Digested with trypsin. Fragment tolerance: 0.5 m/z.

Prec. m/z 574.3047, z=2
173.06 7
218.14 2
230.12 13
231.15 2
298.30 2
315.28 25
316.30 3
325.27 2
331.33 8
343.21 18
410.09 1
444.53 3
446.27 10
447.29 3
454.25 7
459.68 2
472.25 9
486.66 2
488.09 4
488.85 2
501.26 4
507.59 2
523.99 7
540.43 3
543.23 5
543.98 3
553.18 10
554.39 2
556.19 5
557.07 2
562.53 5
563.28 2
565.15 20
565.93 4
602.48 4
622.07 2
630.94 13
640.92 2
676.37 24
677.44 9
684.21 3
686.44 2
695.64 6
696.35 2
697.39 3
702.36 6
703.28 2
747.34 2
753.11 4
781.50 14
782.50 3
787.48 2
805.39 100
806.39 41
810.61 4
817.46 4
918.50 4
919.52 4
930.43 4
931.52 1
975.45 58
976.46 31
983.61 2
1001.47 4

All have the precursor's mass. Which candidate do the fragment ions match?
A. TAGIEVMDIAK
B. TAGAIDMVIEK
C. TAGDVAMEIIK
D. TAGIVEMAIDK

Candidate A.

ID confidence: 0.99
Peaks accounted for: 173.06 b2; 218.14 y2; 230.12 b3; 315.28 a4; 325.27 b4-H2O; 331.33 y3; 343.21 b4; 446.27 y4; 447.29 y4 13C; 454.25 b5-H2O; 472.25 b5; 553.18 b6-H2O; 565.15 precursor-H2O++; 676.37 y6; 677.44 y6 13C; 702.36 b7; 703.28 b7 13C; 787.48 y7-H2O; 805.39 y7; 806.39 y7 13C; 817.46 b8; 918.50 y8; 930.43 b9; 931.52 b9 13C; 975.45 y9; 976.46 y9 13C; 1001.47 b10